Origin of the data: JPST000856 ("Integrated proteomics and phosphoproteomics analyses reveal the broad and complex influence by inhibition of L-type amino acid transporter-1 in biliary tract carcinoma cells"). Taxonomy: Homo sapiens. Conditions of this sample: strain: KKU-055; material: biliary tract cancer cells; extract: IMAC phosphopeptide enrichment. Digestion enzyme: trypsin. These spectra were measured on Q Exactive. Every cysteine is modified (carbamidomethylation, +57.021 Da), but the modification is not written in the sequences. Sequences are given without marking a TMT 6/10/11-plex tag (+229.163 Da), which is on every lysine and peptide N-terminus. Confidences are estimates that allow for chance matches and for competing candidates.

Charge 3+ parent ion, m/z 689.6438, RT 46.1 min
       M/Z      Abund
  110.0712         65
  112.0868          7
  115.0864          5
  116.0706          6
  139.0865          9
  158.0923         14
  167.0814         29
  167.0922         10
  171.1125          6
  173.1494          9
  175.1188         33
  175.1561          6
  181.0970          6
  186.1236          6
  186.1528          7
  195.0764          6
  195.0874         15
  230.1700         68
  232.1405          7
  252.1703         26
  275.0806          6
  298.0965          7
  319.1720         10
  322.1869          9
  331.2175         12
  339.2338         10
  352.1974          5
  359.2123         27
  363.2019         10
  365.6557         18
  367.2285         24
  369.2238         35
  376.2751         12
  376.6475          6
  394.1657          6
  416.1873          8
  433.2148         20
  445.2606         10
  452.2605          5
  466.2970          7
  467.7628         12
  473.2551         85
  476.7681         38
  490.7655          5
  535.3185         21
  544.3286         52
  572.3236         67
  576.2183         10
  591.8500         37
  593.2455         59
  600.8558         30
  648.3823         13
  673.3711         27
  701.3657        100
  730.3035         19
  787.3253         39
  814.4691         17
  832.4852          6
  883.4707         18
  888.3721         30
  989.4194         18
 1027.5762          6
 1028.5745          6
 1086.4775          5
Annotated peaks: imm H = 110.07, imm R-NH3 = 112.09, y1-NH3 = 158.09, internal GH-CO = 167.09, y1 = 175.12, internal GH = 195.09, whole tag = 230.17, y2 = 232.14, internal CN = 275.08, internal HC = 298.10, y3 = 319.17, a1 = 331.22, b1 = 359.21, y6^2+ = 365.66, y7^2+ = 394.17, y4-NH3 = 416.19, y4 = 433.21, a2 = 445.26, b2 = 473.26, a3 = 544.33, b3 = 572.32, y5-NH3 = 576.22, y5 = 593.25, a4 = 673.37, b4 = 701.37, y6 = 730.30, y7 = 787.33, b6-H3PO4 = 883.47, y8 = 888.37, y9 = 989.42, y10 = 1086.48
Rank 1: ENVELS[Phospho]PTTGHCNSGR [confident]
Modifications: phosphorylation on S6
Explained intensity: 67%
Bonds covered: 14 of 15
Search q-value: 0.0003
Observed mass: 2065.910 Da
Order taken from the database: L5-S6